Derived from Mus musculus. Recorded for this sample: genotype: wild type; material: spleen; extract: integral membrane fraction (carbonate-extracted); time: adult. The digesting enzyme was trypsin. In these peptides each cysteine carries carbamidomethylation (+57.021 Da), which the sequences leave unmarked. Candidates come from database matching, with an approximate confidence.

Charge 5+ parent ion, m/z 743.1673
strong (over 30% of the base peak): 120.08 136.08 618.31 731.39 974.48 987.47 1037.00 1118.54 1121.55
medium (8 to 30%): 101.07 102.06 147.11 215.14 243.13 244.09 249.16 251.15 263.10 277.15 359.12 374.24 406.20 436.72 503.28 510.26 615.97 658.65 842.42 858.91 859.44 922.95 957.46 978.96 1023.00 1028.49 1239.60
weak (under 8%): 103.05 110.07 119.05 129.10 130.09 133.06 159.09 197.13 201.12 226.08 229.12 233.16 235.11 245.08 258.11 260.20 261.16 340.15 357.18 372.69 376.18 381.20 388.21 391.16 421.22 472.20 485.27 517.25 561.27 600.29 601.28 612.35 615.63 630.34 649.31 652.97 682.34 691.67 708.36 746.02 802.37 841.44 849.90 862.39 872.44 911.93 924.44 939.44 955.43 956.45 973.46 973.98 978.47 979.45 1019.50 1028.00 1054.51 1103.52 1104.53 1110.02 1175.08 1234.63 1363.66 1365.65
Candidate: IHHELNQFCSVHTLQEVYIELFDQIDENLK, almost certain, 99%
Modifications: only the fixed ones | Share of listed intensity explained: 92% | Bond coverage: 25 of 29 | Organism: Mus musculus | Observed mass: 3710.800 Da
Ion assignments: 101.07 imm(Q), 102.06 imm(E), 110.07 imm(H), 120.08 imm(F), 129.10 y1-H2O, 130.09 y1-NH3, 136.08 imm(Y), 147.11 y1, 197.13 internal TL-H2O, 201.12 internal EV-CO, 215.14 internal TL, 229.12 internal EV, 233.16 internal LF-CO, 235.11 internal FD-CO, 243.13 internal EL, 244.09 internal DQ, 245.08 internal DE, 249.16 internal YI-CO, 251.15 b2, 258.11 internal QE, 260.20 y2, 261.16 internal LF, 263.10 internal FD, 277.15 internal YI, 357.18 internal ELN, 359.12 internal DEN, 372.69 b6++, 374.24 y3, 376.18 internal LFD, 388.21 b3, 391.16 internal FDQ, 406.20 internal YIE, 421.22 y7-H2O++, 436.72 b7++, 472.20 internal DQID, 485.27 y4-H2O, 503.28 y4, 510.26 b8++, 517.25 b4, 561.27 y9++, 600.29 y5-H2O, 601.28 y5-NH3, 615.63 b15+++, 615.97 b15+++ 13C, 618.31 y5, 630.34 b5, 658.65 b16+++, 682.34 y11++, 691.67 b17+++, 731.39 y6, 746.02 b18+++, 802.37 b13++, 841.44 y7-H2O, 842.42 y7-NH3, 849.90 b14-H2O++, 858.91 b14++, 859.44 y7, 872.44 b7, 922.95 b15++, 956.45 y8-H2O, 957.46 y8-NH3, 974.48 y8, 978.47 b16-H2O++, 978.96 b16-NH3++, 987.47 b16++, 1019.50 b8, 1028.00 b17-H2O++, 1028.49 b17-NH3++, 1037.00 b17++, 1104.53 y9-NH3, 1110.02 b18-NH3++, 1118.54 b18++, 1121.55 y9, 1175.08 b19++, 1234.63 y10, 1239.60 b20++, 1363.66 y11, 1365.65 b11